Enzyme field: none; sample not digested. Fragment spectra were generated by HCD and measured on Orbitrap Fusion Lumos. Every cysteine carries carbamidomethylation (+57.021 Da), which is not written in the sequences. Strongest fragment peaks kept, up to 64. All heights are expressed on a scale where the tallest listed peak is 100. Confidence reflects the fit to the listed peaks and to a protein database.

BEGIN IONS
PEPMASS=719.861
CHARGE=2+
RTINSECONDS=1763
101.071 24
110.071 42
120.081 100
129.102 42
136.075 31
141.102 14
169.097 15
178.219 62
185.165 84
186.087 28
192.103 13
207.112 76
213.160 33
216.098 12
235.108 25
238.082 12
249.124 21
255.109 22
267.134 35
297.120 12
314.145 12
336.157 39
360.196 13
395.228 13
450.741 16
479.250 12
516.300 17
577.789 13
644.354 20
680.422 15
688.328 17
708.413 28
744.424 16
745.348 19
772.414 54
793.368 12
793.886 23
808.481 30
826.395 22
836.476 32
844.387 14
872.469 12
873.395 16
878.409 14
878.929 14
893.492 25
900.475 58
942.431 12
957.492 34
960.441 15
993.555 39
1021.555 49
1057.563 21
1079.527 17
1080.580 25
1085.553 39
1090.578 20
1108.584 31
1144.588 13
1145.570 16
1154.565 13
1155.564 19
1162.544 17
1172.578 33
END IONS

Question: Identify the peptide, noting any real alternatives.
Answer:
#1 VIM[Oxidation]RQQQGQSFT (0.99)

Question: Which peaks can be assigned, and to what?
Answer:
- immonium Q, 101.071
- immonium F, 120.081
- a2, 185.165
- b2, 213.160
- y2-H2O, 249.124
- y2, 267.134
- internal-QQG, 314.145
- y3-H2O, 336.157
- b3, 360.196
- b7^2, 450.741
- b8^2, 479.250
- b4, 516.300
- b10-H2O^2, 577.789
- b5, 644.354
- b6-CH4SO, 708.413
- a6, 744.424
- b6, 772.414
- b7-CH4SO, 836.476
- b8-CH4SO, 893.492
- b7, 900.475
- b8, 957.492
- b9-CH4SO, 1021.555
- a9, 1057.563
- y9, 1079.527
- b9, 1085.553
- b10-CH4SO, 1108.584
- a10, 1144.588
- b10-H2O, 1154.565
- b10-NH3, 1155.564
- b10, 1172.578

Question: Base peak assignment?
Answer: The peak at m/z 120.081 comes from immonium F, that is, the immonium ion of phenylalanine.

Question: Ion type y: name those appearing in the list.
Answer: y2 and y9.

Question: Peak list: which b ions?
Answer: b2, b3, b4, b5, b6, b7, b8, b9 and b10.

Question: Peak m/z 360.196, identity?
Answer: m/z: 360.196 | Ion: b3 | Description: the first 3 residues (VIM), charge 1+